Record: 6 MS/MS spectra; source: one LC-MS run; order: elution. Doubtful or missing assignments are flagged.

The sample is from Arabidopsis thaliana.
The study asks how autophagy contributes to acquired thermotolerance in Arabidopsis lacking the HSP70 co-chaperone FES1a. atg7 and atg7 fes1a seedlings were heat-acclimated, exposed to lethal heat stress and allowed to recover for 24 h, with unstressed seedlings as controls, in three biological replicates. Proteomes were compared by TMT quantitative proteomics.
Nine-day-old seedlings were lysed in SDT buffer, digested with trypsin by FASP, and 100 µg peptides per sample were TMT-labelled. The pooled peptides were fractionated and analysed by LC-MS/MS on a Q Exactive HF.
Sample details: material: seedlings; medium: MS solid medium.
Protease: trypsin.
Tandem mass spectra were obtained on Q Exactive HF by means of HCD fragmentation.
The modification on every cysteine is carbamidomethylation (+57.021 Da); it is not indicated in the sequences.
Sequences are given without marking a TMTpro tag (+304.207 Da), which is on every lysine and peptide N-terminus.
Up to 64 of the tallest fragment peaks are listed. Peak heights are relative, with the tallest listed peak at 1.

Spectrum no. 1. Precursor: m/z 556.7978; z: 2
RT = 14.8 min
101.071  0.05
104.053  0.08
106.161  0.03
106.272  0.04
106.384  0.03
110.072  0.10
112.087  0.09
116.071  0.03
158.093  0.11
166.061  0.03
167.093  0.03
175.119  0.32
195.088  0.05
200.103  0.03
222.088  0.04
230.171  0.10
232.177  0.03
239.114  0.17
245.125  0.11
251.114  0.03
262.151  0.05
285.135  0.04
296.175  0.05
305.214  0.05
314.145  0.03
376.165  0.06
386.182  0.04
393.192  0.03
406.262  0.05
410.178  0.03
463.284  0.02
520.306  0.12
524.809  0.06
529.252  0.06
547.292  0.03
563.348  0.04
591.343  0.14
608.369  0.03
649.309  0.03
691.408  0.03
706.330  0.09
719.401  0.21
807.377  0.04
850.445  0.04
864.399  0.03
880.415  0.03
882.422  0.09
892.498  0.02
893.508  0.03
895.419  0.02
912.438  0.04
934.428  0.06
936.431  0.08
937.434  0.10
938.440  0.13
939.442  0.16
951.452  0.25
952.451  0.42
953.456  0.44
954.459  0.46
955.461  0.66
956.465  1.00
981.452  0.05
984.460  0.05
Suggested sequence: TGGAQMSR with an M+1 precursor, probability 99%
Modified residues: only the fixed ones
Matched intensity: 25%
Backbone bonds with an ion: 7 of 7
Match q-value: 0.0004
Matched peaks: 175.119: y1, 719.401: b5, 591.343: b4, 520.306: b3, 158.093: y1-NH3, 245.125: y2-NH3, 706.330: y7, 112.087: imm. R-NH3, 104.053: imm. M, 376.165: y3-NH3, 101.071: imm. Q, 262.151: y2, 406.262: b1, 305.214: cleaved tag, 563.348: a4, 850.445: b6, 314.145: internal-GGAQ, 393.192: y3, 691.408: a5, 547.292: parent-H2O++, 649.309: y6, 463.284: b2

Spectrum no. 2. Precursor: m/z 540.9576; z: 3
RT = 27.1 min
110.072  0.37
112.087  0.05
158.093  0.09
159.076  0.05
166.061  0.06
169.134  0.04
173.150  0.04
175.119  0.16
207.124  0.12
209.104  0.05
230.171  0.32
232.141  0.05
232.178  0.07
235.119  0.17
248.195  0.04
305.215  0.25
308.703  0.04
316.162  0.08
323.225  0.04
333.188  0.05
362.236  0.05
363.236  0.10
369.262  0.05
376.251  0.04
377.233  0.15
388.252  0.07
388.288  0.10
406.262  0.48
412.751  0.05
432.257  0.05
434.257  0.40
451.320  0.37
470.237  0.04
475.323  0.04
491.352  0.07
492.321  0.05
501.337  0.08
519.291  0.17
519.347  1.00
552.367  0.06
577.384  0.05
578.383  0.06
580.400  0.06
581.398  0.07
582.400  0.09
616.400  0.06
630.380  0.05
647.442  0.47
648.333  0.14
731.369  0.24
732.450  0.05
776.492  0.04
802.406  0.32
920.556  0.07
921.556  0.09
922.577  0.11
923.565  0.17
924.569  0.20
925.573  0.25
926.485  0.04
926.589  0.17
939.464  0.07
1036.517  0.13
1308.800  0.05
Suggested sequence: TLPHAM[+15.9949]ESVTGR with an M+2 precursor, probability 99%
Modified residues: oxidation on M6
Matched intensity: 48%
Backbone bonds with an ion: 11 of 11
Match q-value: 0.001
Matched peaks: 519.347: b2, 406.262: b1, 110.072: imm. H, 802.406: y8-CH4SO, 305.215: cleaved tag, 731.369: y7-CH4SO, 519.291: y5, 175.119: y1, 377.233: b4++, 648.333: y6, 1036.517: y10-CH4SO, 158.093: y1-NH3, 316.162: y3-NH3, 501.337: b2-H2O, 491.352: a2, 939.464: y9-CH4SO, 616.400: b3, 112.087: imm. R-NH3, 333.188: y3, 432.257: y4, 412.751: b5++, 232.141: y2

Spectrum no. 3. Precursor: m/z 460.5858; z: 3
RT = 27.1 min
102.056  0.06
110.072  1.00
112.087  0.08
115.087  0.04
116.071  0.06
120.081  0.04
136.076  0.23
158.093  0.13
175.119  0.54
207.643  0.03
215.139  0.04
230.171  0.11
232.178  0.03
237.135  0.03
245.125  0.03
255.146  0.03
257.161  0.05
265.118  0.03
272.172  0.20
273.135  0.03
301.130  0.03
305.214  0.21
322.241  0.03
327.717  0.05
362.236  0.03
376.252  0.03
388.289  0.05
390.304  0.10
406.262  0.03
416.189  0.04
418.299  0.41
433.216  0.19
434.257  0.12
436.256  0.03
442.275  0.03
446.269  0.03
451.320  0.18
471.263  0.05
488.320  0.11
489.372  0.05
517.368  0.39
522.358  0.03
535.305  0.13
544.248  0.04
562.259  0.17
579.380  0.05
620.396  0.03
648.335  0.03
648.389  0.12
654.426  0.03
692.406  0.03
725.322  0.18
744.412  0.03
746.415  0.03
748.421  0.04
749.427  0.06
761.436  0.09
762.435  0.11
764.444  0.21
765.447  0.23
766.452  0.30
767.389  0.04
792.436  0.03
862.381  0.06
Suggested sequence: LVHYEGGGSR with an M+1 precursor, probability 99%
Modified residues: only the fixed ones
Matched intensity: 58%
Backbone bonds with an ion: 6 of 9
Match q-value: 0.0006
Matched peaks: 110.072: imm. H, 175.119: y1, 418.299: b1, 517.368: b2, 136.076: imm. Y, 305.214: cleaved tag, 433.216: y5, 725.322: y7, 562.259: y6, 158.093: y1-NH3, 390.304: a1, 112.087: imm. R-NH3, 102.056: imm. E, 862.381: y8, 489.372: a2, 327.717: b3++, 544.248: y6-H2O, 416.189: y5-NH3, 273.135: internal-HY-CO, 301.130: internal-HY, 237.135: internal-VH, 245.125: y2-NH3, 654.426: b3

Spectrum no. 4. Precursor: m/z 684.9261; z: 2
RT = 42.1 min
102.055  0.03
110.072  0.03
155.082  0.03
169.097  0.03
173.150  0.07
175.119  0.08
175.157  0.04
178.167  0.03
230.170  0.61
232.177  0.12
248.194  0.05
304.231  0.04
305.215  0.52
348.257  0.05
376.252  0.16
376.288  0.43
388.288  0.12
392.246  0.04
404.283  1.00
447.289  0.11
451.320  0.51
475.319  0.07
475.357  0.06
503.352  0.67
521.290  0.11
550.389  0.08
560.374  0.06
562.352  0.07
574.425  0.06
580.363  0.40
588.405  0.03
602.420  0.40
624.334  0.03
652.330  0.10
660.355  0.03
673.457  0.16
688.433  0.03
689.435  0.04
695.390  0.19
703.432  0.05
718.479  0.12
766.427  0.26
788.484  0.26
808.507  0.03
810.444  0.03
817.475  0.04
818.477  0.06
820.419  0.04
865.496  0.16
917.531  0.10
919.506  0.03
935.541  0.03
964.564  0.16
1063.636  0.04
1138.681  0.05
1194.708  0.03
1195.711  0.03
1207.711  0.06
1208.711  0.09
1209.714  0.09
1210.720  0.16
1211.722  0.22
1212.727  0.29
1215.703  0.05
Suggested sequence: VVVADEK with an M+1 precursor, probability 99%
Modified residues: only the fixed ones
Matched intensity: 59%
Backbone bonds with an ion: 6 of 6
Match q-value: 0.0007
Matched peaks: 404.283: b1, 503.352: b2, 305.215: cleaved tag, 451.320: y1, 376.288: a1, 602.420: b3, 580.363: y2, 766.427: y4, 788.484: b5, 695.390: y3, 673.457: b4, 865.496: y5, 964.564: y6, 917.531: b6, 562.352: y2-H2O, 475.357: a2, 574.425: a3, 102.055: imm. E

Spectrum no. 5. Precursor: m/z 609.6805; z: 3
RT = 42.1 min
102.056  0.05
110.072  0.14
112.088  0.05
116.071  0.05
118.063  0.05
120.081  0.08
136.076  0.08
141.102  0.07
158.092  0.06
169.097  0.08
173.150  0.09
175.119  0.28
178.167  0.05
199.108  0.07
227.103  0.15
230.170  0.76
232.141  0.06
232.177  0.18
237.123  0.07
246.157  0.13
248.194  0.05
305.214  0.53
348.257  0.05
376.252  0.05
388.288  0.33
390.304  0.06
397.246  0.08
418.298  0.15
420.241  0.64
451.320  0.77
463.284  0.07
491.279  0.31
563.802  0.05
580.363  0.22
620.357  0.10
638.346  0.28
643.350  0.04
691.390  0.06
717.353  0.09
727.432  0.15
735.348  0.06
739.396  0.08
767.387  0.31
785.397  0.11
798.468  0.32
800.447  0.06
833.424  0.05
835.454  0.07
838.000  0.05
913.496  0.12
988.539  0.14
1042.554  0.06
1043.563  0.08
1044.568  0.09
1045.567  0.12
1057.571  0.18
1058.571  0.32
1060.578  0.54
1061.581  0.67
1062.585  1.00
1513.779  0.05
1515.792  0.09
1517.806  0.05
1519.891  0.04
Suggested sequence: LSDAINDEGKR with an M+1 precursor, probability 55%; else anything else, probability 45%
Matched peaks: 305.214: cleaved tag, 175.119: y1, 418.298: b1, 620.357: b3, 397.246: y4++, 158.092: y1-NH3, 691.390: b4, 390.304: a1, 112.088: imm. R-NH3, 102.056: imm. E

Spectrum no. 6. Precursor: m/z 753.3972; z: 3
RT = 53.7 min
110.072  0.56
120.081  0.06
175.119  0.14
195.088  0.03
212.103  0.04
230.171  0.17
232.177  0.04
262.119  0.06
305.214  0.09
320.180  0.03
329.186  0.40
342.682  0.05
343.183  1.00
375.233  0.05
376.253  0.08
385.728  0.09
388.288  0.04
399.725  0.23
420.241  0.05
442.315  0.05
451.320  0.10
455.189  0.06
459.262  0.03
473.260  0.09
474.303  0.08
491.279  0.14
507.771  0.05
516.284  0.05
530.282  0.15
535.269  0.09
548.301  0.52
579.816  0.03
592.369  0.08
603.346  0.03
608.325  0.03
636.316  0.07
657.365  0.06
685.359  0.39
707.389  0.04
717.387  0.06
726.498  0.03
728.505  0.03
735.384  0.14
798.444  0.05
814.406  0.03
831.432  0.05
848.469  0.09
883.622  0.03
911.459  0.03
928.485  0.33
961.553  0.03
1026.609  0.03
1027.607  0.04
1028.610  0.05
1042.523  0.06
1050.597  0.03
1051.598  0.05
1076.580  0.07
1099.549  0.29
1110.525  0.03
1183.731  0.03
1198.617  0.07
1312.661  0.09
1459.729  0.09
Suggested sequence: AN[+0.9840]GHIFNVGNPNNEVTVR with an M+1 precursor, probability 90%
Modified residues: deamidation on N2
Matched intensity: 71%
Backbone bonds with an ion: 16 of 17
Matched peaks: 343.183: b4++, 110.072: imm. H, 548.301: b3, 685.359: b4, 928.485: y8, 1099.549: y10, 399.725: b5++, 530.282: b7++, 491.279: b2, 175.119: y1, 473.260: b6++, 305.214: cleaved tag, 1312.661: y12, 1459.729: y13, 376.253: b1, 474.303: y4, 1198.617: y11, 657.365: a4, 717.387: y6, 1042.523: y9, 262.119: internal-FN, 120.081: imm. F, 455.189: internal-PNNE, 831.432: y7, 798.444: b5, 375.233: y3, 212.103: internal-NP, 579.816: b8++, 814.406: y7-NH3, 603.346: y5, 195.088: internal-GH, 911.459: y8-NH3, 608.325: b9++